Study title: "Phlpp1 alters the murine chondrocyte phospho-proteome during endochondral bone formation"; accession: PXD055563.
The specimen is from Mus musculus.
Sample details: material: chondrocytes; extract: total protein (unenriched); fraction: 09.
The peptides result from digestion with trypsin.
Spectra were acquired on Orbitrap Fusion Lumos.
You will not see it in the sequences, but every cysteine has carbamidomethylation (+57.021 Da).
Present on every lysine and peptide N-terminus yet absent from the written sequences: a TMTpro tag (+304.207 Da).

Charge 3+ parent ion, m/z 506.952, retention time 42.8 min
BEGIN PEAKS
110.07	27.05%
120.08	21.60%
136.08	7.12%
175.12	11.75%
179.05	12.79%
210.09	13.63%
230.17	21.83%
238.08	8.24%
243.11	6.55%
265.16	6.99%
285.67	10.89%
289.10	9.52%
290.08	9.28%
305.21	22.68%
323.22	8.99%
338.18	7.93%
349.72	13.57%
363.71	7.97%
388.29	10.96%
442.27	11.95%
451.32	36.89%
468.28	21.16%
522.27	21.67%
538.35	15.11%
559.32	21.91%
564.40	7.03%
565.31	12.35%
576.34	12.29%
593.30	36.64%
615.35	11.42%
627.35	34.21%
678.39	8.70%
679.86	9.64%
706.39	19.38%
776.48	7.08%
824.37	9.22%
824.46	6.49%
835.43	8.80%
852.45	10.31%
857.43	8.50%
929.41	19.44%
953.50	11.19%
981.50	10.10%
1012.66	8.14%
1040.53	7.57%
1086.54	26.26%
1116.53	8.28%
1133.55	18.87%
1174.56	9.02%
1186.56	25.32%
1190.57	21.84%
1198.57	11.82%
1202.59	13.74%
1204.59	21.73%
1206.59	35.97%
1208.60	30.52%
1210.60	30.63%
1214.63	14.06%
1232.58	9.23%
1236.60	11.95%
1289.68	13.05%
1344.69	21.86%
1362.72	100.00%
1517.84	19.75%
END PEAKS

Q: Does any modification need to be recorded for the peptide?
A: No reportable modification.

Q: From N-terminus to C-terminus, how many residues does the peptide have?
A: 7 residues.

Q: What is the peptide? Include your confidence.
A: RDFEESK - 0.99

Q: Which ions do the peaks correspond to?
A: 120.08 = immonium F, 305.21 = tag ion, 451.32 = y1, 538.35 = y2, 559.32 = b2-NH3, 576.34 = b2, 706.39 = b3-NH3, 824.46 = a4, 835.43 = b4-NH3, 852.45 = b4, 953.50 = a5, 981.50 = b5, 1040.53 = y6-H2O

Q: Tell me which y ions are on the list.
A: y1 and y2.

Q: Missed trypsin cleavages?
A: Yes, 1: after R1.

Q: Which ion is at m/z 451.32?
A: m/z 451.32 is assigned as y1, that is, the last residue (K), charge 1+.